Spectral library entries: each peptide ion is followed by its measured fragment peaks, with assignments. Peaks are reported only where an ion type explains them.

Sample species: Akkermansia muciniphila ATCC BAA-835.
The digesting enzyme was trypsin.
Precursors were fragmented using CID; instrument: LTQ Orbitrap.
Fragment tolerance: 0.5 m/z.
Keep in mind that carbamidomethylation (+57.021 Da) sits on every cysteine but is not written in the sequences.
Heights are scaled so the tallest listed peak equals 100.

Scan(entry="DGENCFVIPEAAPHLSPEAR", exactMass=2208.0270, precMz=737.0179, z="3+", mz_values=[489.19,524.98,559.33,576.09,577.13,636.82,637.82,694.44,706.14,723.11,805.16,806.17,821.98,823.01,897.84,918.03,935.06,936.19,954.65,977.50,982.22,1274.75], intensity_values=[2.2,14.1,3.0,3.3,1.1,6.7,100.0,55.8,2.7,3.5,7.1,1.6,10.0,2.4,9.2,13.3,25.8,7.8,6.9,3.6,2.4,2.7], assignment=["y9^2","y10^2","y5","b5","b5 13C","y17^3","y12^2","y13^2","b6-NH3","b6","b7-NH3","b7-NH3 13C","b7","b7 13C","y16^2","b17^2","b8","b8 13C","y17^2","y9","b18^2","y12"])
ID confidence: very likely

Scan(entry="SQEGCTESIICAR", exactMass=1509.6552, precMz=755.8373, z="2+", mz_values=[215.80,345.11,406.21,519.37,544.17,562.34,645.09,648.13,663.11,719.39,746.58,792.22,848.39,879.19,949.39,992.16,1105.37,1109.26,1148.38,1149.24,1166.48,1265.35,1295.48], intensity_values=[7.7,13.2,91.8,100.0,8.5,11.3,8.1,58.1,11.0,78.5,78.3,23.3,31.5,13.7,71.0,58.0,67.0,34.4,22.5,10.3,77.3,14.9,82.1], assignment=["b2","b3","y3","y4","b5-H2O","b5","b6-H2O","y11^2","b6","y6","p-H2O^2","b7","y7","b8","y8","b9","b10","y9","y10-H2O","y10-H2O 13C","y10","b11","y11"])
ID confidence: near certain